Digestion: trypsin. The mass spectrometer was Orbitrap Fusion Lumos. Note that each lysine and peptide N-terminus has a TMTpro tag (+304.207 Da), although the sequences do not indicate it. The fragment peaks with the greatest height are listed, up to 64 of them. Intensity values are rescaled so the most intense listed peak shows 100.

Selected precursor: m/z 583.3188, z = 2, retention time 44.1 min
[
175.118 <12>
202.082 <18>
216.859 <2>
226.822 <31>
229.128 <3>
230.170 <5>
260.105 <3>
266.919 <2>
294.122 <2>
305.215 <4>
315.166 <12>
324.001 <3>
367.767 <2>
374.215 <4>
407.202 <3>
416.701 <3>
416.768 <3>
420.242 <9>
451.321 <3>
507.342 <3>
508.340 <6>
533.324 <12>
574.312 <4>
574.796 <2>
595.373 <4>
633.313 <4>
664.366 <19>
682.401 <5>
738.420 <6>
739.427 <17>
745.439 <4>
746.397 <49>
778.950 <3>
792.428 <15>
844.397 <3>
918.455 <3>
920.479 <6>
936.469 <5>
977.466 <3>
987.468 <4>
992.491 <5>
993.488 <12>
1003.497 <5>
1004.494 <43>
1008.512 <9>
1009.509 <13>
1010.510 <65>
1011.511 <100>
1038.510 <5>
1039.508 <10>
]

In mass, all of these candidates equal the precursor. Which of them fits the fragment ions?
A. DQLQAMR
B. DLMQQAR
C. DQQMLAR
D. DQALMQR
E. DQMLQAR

Option B, DLMQQAR. Matched b and y ions per candidate: 3 for A, 9 for B, 4 for C, 3 for D and 6 for E.

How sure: 0.98
Ions assigned:
y1 175.118
y2-NH3 229.128
tag ion 305.215
y3 374.215
b1 420.242
b2 533.324
prec-H2O++ 574.312
y5 633.313
b3 664.366
y6 746.397
b4 792.428
b5 920.479